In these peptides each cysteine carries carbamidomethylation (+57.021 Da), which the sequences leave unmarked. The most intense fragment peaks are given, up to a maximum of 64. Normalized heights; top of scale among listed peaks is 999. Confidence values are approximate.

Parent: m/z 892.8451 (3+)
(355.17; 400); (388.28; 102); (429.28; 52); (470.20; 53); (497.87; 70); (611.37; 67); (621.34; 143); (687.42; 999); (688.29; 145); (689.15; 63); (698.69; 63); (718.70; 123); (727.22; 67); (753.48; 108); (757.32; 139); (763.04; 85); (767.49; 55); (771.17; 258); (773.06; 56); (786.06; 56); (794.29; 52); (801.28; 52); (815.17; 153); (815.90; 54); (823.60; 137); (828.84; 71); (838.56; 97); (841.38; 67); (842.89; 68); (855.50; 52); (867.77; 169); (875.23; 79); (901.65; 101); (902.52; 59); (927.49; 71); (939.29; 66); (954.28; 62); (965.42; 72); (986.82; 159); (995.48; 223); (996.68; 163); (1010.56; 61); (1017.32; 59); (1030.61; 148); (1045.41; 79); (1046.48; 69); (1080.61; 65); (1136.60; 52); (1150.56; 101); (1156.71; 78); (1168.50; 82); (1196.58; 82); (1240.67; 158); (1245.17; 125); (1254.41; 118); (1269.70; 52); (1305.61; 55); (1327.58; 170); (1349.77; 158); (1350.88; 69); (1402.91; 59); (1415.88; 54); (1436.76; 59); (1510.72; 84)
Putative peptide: VKGTTTEPIPVIISPLETIPASLGSR
Posterior probability: 0.90
Formula: C120H206N30O38
Monoisotopic mass: 2675.5109 Da
Share of listed intensity explained: 46%
Bonds covered: 10 of 25
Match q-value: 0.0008
Neutral mass: 2675.513 Da
Residues the ladder does not order: V1-G3, E7-I9, P10-I13, P20-R26
Assignments: 687.42 is y7 | 901.65 is y9 | 1030.61 is y10 | 1240.67 is y12 | 621.34 is y12²⁺ | 1327.58 is y13 | 1045.41 is y20²⁺ | 1196.58 is y23²⁺ | 927.49 is b9 | 1349.77 is b13 | 1436.76 is b14 | 718.70 is b14²⁺ | 767.49 is b15²⁺ | 939.29 is b18²⁺ | 995.48 is b19²⁺ | 470.20 is b5-NH3 | 815.17 is b16-H2O²⁺ | 986.82 is b19-H2O²⁺ | 688.29 is y7+i | 902.52 is y9+i | 1350.88 is b13+i

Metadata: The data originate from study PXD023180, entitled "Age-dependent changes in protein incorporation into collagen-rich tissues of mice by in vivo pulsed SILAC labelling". Sample organism: Mus musculus. Cleavage enzyme: trypsin. The peptide ions were fragmented by CID. Fragment masses are of low resolution, good to about 0.5 m/z.